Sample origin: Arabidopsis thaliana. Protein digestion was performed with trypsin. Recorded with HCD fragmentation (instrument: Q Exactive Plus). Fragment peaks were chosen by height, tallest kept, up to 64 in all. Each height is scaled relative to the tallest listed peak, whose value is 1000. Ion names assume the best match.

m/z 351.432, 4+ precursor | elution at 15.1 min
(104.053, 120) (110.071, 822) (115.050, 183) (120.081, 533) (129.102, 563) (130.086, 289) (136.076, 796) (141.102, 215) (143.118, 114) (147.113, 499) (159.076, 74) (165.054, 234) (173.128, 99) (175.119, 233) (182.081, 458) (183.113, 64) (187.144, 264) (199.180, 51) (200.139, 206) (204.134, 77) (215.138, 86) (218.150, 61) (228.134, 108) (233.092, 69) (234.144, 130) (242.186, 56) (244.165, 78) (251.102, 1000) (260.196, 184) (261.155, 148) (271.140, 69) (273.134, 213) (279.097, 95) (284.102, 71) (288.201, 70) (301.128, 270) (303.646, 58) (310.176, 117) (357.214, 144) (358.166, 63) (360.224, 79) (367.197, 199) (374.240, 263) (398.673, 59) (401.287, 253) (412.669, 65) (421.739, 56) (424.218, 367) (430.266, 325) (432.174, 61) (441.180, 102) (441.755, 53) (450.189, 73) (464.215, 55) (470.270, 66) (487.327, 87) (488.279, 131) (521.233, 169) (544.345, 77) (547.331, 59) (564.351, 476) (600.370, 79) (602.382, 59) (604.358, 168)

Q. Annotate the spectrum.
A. y1 = 147.113, y2 = 260.196, y3 = 374.240, y4 = 487.327, y4++ = 244.165, y5 = 544.345, b2 = 301.128, y1-H2O = 129.102, y1-NH3 = 130.086, y2-H2O = 242.186, y3-NH3 = 357.214, b7-NH3++ = 450.189, a2 = 273.134, H immonium = 110.071, Y immonium = 136.076

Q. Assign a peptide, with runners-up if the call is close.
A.
1. YHK(+114.04)DNSGLNLK, firm, 99%

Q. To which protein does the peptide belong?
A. Methionine aminotransferase BCAT4 (BCAT4, Q9LE06), residues 171 to 181 (other genes whose proteins hold it: 3).

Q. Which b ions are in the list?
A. b2.

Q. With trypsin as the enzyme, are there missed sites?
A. The peptide contains none.